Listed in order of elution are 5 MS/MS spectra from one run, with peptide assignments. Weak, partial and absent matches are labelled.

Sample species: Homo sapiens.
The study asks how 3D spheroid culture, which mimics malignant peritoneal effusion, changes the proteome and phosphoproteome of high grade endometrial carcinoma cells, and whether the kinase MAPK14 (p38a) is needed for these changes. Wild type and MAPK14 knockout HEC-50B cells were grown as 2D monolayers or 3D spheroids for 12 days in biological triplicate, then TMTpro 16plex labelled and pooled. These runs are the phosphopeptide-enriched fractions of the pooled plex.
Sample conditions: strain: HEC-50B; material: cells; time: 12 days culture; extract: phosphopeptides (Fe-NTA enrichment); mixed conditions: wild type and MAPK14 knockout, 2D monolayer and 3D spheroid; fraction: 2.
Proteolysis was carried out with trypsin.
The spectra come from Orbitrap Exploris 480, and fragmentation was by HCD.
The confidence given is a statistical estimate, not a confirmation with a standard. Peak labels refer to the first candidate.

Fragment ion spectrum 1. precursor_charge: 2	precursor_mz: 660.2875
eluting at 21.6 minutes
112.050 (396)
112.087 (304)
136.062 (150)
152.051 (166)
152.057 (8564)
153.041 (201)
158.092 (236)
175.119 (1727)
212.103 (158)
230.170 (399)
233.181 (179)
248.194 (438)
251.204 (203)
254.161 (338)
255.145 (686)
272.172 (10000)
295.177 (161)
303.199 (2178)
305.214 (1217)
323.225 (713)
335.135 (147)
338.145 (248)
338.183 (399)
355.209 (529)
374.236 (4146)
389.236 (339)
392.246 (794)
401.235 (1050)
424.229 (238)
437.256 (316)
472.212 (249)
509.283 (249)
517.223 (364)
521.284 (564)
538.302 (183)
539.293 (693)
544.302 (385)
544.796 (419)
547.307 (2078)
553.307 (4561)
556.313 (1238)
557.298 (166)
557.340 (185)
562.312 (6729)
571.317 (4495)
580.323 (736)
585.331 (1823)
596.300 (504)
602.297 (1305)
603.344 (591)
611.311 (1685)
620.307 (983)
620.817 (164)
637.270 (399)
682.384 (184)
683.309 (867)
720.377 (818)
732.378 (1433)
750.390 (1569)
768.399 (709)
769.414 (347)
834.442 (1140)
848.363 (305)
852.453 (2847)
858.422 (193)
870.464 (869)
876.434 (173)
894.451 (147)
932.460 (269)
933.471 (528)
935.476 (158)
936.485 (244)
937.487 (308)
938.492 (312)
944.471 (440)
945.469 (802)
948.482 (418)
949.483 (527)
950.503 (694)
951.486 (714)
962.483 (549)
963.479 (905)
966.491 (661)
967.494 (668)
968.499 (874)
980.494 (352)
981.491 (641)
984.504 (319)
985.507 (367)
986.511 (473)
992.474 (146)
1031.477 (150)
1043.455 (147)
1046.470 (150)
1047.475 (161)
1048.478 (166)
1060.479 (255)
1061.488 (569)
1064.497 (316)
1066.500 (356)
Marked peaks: y1 +R 175.119; y2 +P 272.172; y5 +PST(ph) 637.270; y7 +PN 848.363; b1 +(tmtpro)-S(ph) 472.212; b3 +PN 683.309; y1-NH3 158.092; y2-H2O 254.161; y2-NH3 255.145; y3-H3PO4 355.209; y5-H3PO4 539.293; y7-H3PO4 750.390; b3-H3PO4 585.331; b4-H3PO4 682.384; b5-H3PO4 769.414; b7-H3PO4 1047.475; imm. R-NH3 112.087; cleaved tag 305.214; b7-H3PO4 iso1 1048.478
ID: (tmtpro)-S(ph)PNPST(ph)PR
Estimated probability: 98%
Alternatives: -

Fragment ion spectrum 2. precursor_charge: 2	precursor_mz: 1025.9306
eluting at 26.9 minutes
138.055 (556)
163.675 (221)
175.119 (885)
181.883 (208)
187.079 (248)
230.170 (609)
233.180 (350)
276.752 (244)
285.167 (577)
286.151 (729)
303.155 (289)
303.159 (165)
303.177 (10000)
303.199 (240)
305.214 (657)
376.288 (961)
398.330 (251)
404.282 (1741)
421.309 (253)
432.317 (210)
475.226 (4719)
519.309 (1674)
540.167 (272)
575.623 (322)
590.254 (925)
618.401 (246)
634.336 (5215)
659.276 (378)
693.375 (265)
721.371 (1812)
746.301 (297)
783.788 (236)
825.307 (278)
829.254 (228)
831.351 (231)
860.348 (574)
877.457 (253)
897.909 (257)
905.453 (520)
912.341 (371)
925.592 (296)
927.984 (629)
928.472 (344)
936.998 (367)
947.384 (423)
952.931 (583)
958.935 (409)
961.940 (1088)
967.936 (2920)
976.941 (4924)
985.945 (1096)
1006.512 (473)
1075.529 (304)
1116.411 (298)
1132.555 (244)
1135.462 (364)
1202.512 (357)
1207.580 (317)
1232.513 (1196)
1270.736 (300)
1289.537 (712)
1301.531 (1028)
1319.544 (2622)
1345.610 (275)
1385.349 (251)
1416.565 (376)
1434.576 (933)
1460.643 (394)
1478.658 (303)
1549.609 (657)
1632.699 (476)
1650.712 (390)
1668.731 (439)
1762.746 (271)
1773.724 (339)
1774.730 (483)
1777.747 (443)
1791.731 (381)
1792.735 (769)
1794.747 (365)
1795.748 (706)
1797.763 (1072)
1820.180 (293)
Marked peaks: y1 +R 175.119; y2 +Q 303.177; y4 +GD 475.226; y5 +D 590.254; b1 +(tmtpro)-V 404.282; b2 +D 519.309; b3 +D 634.336; b4 +S 721.371; b6 +PS 905.453; b10 1207.580; y2-H2O 285.167; y2-NH3 286.151; y6-H3PO4 659.276; y7-H3PO4 746.301; y9-H3PO4 860.348; y10-H3PO4 947.384; y12-H3PO4 1135.462; y13-H3PO4 1232.513; y14-H3PO4 1319.544; y15-H3PO4 1434.576; y16-H3PO4 1549.609; b8-H2O 1075.529; b13-H3PO4 1478.658; b15-H3PO4 1650.712; a1 376.288; a4 693.375; a6 877.457; precursor-H3PO4++ 976.941; cleaved tag 305.214
ID: (tmtpro)-VDDSPSTSGGSS(ph)DGDQR
Estimated probability: 80%
Alternatives: (tmtpro)-VDDSPSTSGGS(ph)SDGDQR 20%
The peaks do not settle the modification site.

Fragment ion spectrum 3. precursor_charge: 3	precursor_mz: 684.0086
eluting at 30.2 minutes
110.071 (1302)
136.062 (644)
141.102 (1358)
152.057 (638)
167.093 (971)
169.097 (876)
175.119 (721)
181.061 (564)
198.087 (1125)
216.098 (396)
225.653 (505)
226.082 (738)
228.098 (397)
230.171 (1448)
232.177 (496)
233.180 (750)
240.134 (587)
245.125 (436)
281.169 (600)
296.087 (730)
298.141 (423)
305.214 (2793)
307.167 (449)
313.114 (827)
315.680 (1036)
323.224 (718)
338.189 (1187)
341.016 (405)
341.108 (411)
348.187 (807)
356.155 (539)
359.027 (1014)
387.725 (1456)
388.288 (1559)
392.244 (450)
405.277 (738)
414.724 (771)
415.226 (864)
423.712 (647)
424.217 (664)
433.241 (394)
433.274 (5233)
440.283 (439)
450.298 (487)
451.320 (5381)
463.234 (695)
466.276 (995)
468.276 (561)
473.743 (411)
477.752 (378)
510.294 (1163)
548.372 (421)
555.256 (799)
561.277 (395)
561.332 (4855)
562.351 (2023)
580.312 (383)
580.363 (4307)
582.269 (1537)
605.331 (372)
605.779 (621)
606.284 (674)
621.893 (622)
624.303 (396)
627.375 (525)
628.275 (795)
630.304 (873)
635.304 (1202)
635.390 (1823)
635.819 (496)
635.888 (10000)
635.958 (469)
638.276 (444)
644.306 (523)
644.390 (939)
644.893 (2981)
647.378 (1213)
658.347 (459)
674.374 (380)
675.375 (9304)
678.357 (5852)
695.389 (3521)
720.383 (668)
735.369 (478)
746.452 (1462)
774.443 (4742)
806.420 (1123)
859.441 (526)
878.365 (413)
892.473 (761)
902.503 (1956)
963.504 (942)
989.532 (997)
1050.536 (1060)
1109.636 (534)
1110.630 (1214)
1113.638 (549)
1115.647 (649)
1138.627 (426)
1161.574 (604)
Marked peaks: y1 +K(tmtpro) 451.320; y2 +E 580.363; y3 +D 695.389; b1 +(tmtpro)-Q 433.274; b2 +Q 561.332; b3 +N 675.375; b4 +V 774.443; b5 +Q 902.503; b6 +S 989.532; y2-H2O 562.351; y3-NH3 678.357; y4-NH3 806.420; y5-H3PO4 892.473; y6-H3PO4 963.504; y7-H3PO4 1050.536; b3-NH3 658.347; a1 405.277; a3 647.378; a4 746.452; int QS-H2O 198.087; int QS 216.098; cleaved tag 305.214
ID: (tmtpro)-QQNVQSAS(ph)QDEK(tmtpro)
Estimated probability: 95%
Alternatives: -

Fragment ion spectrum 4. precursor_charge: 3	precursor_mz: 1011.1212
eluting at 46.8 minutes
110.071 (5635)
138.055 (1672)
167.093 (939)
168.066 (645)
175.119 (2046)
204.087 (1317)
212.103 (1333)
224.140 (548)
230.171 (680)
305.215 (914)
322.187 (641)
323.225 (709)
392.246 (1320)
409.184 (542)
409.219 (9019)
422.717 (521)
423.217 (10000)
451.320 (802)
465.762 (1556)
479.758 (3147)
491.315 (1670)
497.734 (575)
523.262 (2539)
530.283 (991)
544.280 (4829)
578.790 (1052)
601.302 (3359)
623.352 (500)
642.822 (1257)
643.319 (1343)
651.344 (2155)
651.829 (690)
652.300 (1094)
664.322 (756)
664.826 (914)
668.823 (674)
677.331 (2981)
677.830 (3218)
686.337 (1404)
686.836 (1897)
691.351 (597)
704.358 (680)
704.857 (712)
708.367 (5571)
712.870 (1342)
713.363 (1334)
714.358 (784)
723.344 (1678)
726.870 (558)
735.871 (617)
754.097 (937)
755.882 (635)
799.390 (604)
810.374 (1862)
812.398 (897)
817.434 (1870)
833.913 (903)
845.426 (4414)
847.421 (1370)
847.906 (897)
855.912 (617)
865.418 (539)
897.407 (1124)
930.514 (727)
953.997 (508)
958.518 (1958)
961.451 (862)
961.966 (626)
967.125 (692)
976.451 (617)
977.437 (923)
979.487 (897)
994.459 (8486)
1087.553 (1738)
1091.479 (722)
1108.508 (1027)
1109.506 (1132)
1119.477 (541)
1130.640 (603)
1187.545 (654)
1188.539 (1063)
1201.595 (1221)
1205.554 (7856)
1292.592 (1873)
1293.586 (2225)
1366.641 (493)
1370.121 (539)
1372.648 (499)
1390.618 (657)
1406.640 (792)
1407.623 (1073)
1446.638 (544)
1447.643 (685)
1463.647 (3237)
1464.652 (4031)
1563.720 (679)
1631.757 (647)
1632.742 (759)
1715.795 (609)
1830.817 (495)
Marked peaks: y1 +R 175.119; y2 +F 322.187; y3 +S 409.219; y4 +N 523.262; y5 +E 652.300; y6 +A 723.344; y7 +S 810.374; y8 +S 897.407; y9 +P 994.459; y9++ 497.734; y10 +N 1108.508; y11 +P 1205.554; y12 +S 1292.592; y13 +N 1406.640; y14 +G 1463.647; b1 +(tmtpro)-S 392.246; b2 +V 491.315; b3 +C(cam) 651.344; b4 +G 708.367; b5 +H 845.426; b5++ 423.217; b6 +L 958.518; b6++ 479.758; b7 +E 1087.553; b7++ 544.280; b8 +N 1201.595; b8++ 601.302; b9++ +T 651.829; y9-H2O 976.451; y9-NH3 977.437; y10-NH3 1091.479; y11-H2O 1187.545; y11-NH3 1188.539; y14-NH3 1446.638; b9-H2O++ 642.822; b10-H3PO4++ 686.337; b11-H3PO4++ 735.871; a3 623.352; a5 817.434; a6 930.514; int PN 212.103; imm. H 110.071; cleaved tag 305.215; b9-H2O++ iso1 643.319; b10-H3PO4++ iso1 686.836; y10 iso1 1109.506; y12 iso1 1293.586; y14-NH3 iso1 1447.643; y14 iso1 1464.652
ID: (tmtpro)-SVC(cam)GHLENTS(ph)VGNSPNPSSAENSFR
Estimated probability: 60%
Alternatives: (tmtpro)-SVC(cam)GHLENT(ph)SVGNSPNPSSAENSFR 40%
The peaks do not settle the modification site.

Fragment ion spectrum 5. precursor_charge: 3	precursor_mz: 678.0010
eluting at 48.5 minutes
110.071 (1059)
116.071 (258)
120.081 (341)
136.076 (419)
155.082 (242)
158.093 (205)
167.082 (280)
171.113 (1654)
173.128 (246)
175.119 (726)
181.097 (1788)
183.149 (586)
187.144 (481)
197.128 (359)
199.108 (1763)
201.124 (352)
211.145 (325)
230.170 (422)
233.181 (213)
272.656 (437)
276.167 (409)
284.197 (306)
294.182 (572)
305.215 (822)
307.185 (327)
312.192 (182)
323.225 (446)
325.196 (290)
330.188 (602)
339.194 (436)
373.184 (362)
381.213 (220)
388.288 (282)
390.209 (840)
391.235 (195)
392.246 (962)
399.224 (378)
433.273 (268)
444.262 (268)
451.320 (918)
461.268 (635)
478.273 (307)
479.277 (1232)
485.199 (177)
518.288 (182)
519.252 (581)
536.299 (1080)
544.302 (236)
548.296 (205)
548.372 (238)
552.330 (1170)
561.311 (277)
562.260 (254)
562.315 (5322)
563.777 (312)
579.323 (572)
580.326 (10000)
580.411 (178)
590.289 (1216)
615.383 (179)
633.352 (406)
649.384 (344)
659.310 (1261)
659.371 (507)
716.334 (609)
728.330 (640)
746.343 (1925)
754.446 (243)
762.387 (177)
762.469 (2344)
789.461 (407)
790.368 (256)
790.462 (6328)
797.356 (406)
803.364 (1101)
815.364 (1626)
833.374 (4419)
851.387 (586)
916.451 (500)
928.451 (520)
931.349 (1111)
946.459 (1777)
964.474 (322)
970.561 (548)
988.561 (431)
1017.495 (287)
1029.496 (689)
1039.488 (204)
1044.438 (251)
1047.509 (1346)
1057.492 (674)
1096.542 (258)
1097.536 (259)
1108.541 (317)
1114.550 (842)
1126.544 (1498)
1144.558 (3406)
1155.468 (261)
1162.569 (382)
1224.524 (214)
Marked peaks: y1 +R 175.119; y2 +T 276.167; y3 +N 390.209; y4 +E 519.252; y5 +A 590.289; y8 +SSS(ph) 931.349; y9 +I 1044.438; b1 +(tmtpro)-S 392.246; b2 +S 479.277; b3 +T 580.326; b5 +PL 790.462; b7 +PT 988.561; y1-NH3 158.093; y3-NH3 373.184; y6-H3PO4 659.310; y7-H3PO4 746.343; y8-H3PO4 833.374; y9-H3PO4 946.459; y10-H3PO4 1047.509; y11-H3PO4 1144.558; y11-H2O 1224.524; b2-H2O 461.268; b3-H2O 562.315; b4-H2O 659.371; b7-H2O 970.561; a3 552.330; a5 762.469; int TP-CO 171.113; int IS-CO 173.128; int TP-H2O 181.097; int PL-CO 183.149; int TP 199.108; int IS 201.124; int PL 211.145; int TPL-H2O 294.182; int TPL 312.192; int STPL 399.224; cleaved tag 305.215
ID: (tmtpro)-SSTPLPTISSS(ph)AENTR
Estimated probability: 95%
Alternatives: -